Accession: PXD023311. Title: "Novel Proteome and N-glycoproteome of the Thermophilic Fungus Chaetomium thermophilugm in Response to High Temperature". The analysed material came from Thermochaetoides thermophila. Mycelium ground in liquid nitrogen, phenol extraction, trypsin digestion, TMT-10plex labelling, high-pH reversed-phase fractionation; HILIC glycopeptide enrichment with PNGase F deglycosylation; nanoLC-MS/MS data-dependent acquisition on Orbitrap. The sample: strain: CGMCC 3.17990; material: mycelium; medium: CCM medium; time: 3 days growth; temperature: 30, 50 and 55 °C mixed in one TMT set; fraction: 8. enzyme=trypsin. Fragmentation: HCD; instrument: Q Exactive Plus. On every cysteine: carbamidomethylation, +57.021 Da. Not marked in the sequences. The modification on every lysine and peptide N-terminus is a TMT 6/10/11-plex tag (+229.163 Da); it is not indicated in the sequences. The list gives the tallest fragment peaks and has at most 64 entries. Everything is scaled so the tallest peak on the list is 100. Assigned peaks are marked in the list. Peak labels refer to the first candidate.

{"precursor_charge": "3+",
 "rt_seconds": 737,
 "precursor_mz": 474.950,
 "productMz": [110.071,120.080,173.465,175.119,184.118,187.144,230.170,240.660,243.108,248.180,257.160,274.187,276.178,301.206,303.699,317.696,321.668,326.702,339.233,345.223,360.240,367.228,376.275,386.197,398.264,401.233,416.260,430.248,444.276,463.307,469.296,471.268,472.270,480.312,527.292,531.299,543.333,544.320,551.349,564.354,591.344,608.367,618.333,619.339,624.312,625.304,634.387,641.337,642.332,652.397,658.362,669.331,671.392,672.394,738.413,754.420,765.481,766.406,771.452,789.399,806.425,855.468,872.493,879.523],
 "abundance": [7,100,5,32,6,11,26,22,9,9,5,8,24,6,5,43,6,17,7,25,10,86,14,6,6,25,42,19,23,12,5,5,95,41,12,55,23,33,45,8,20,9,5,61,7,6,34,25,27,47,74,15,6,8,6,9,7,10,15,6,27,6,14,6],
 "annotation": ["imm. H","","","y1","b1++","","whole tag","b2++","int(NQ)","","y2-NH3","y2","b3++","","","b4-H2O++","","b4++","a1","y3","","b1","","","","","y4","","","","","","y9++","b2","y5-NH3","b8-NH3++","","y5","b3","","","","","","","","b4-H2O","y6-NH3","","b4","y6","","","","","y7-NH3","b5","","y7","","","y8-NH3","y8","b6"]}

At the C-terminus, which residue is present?
That is arginine (R).

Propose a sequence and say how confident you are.
HLATLNQAAVR 99%

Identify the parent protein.
UDP-N-acetylglucosamine transferase subunit ALG13 (ALG13, G0S9I9, Chaetomium thermophilum), residues 216 to 226.